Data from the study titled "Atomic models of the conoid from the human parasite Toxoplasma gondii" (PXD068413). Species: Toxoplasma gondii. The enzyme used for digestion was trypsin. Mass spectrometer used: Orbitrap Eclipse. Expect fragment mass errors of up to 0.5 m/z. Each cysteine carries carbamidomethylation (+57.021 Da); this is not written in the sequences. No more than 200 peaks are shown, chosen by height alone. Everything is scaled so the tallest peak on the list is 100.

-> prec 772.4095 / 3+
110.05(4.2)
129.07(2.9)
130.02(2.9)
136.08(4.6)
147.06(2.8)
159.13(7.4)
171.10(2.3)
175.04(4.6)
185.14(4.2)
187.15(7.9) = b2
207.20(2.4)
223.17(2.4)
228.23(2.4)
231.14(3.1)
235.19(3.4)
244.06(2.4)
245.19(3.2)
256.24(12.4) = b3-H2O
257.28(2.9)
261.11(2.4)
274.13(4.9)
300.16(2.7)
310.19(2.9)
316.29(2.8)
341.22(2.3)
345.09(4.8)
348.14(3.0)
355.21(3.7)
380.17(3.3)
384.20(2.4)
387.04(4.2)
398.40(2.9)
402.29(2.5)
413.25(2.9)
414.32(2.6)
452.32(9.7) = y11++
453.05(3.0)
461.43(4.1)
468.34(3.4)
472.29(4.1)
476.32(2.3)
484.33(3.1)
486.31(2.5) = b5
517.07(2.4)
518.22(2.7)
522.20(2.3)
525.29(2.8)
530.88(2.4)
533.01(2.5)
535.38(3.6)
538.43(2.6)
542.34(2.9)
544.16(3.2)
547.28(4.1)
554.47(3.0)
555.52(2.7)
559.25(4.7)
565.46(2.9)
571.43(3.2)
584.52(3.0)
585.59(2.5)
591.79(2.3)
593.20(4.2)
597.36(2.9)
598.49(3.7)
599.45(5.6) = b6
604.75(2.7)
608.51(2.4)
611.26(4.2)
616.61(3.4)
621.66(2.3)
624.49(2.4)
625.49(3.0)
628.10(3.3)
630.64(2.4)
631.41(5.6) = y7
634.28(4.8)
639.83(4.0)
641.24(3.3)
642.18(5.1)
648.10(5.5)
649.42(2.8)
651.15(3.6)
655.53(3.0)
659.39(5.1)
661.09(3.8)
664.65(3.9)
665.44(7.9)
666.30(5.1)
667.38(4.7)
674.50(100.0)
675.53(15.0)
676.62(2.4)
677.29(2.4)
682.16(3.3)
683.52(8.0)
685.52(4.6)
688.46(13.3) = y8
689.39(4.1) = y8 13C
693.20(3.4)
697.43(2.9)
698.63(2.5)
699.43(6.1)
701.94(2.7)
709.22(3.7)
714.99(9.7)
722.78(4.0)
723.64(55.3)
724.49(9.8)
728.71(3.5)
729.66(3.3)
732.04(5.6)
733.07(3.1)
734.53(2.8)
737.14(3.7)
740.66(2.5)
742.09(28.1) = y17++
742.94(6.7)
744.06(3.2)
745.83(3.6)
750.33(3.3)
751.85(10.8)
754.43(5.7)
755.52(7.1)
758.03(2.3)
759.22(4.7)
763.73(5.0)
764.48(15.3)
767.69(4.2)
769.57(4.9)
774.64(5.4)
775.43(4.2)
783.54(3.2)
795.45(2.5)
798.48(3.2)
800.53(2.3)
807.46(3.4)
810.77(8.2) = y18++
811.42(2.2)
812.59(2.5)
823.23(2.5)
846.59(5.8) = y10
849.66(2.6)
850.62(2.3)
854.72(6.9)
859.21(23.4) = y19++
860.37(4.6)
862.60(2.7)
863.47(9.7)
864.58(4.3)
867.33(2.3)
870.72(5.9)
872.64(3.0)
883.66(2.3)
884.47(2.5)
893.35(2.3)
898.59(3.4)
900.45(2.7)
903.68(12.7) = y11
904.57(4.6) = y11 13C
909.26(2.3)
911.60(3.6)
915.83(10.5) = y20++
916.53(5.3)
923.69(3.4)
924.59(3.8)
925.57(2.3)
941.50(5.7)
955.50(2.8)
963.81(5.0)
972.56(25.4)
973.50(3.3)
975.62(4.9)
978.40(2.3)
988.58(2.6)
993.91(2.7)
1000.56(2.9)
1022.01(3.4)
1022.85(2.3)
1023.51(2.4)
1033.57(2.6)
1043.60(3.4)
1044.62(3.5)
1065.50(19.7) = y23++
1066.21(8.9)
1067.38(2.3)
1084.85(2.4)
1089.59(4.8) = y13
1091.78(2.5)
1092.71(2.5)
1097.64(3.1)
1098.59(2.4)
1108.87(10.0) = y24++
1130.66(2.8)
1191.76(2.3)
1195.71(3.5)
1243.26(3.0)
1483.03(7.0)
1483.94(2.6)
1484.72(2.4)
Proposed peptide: VSSVILPHPPQASVGSAGPGGTGSR [99%]
Modifications: none
Calculated monoisotopic mass: 2314.2030 Da
Cleavages seen: 11 of 24
Protein: Manganese resistance 1 protein, putative (TGME49_207910, S8GUY2)
Taxon: Toxoplasma gondii